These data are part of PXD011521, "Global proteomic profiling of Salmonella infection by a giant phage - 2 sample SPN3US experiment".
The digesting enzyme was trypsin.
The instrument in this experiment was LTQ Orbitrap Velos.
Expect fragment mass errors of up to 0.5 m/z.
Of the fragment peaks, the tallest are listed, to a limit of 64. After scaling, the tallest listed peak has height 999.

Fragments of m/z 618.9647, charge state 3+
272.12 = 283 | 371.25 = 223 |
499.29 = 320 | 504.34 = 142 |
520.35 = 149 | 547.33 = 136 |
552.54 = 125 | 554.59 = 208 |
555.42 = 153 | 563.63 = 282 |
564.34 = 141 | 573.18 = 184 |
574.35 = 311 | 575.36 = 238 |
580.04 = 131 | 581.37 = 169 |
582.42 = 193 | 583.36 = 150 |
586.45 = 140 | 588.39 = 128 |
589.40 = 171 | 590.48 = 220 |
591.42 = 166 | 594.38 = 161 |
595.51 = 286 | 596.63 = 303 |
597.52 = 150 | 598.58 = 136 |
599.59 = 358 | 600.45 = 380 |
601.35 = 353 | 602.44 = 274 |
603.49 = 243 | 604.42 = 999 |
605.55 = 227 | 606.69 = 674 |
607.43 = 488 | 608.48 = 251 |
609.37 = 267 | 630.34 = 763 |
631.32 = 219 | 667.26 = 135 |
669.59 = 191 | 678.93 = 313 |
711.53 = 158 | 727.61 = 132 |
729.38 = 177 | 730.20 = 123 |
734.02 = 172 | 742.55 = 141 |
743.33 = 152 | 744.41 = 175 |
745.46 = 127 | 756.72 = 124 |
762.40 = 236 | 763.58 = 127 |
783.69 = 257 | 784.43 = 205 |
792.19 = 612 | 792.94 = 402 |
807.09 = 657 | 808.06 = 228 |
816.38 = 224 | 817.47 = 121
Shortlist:
#1 (+26)-LMTEFNYNSVMQVPR, likely, 70%
Measured neutral mass: 1853.872 Da
Fragment assignments: 272.12: y2, 371.25: y3, 499.29: y4, 630.34: y5, 729.38: y6, 816.38: y7, 547.33: y9(2+), 604.42: y10(2+), 742.55: y12(2+), 762.40: b6, 520.35: b8(2+), 678.93: b11(2+), 631.32: y5 iso1, 763.58: b6 iso1, 817.47: y7 iso1